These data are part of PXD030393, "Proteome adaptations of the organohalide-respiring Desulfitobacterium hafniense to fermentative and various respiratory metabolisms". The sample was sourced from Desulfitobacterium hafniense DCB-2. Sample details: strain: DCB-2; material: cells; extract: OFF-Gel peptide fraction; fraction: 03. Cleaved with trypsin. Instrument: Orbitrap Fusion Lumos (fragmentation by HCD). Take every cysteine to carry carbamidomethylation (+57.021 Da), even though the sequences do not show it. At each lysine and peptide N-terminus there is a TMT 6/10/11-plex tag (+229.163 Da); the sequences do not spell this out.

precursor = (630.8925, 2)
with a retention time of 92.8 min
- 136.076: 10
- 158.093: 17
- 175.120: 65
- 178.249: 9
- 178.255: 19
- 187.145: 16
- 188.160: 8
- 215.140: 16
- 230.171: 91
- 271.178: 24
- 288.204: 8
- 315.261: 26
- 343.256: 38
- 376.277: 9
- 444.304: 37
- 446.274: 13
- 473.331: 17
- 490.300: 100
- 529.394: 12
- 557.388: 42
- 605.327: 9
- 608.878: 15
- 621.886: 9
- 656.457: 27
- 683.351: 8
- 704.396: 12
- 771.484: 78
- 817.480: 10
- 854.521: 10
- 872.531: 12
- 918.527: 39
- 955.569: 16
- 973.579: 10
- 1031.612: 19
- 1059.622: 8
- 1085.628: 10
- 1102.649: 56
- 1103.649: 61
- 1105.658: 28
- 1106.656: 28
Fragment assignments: y1-NH3 158.09; y1 175.12; TI-CO internal 187.15; TI internal 215.14; cleaved tag 230.17; y2-NH3 271.18; y2 288.20; a1 315.26; b1 343.26; b2 444.30; y4 490.30; a3 529.39; b3 557.39; y5 605.33; p-H2O(2+) 621.89; b4 656.46; y6 704.40; b5 771.48; y7 817.48; b6-H2O 854.52; b6 872.53; y8 918.53; b7-H2O 955.57; b7 973.58
Best candidate: LTIVDTTLR 0.99
Chemical formula: C53[13C]4H102N13[15N]O17
Error: +4.2 ppm
Matched intensity: 70%
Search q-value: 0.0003
From protein: Homocitrate synthase (Dhaf_1522, B8FP49)
Location: 6-14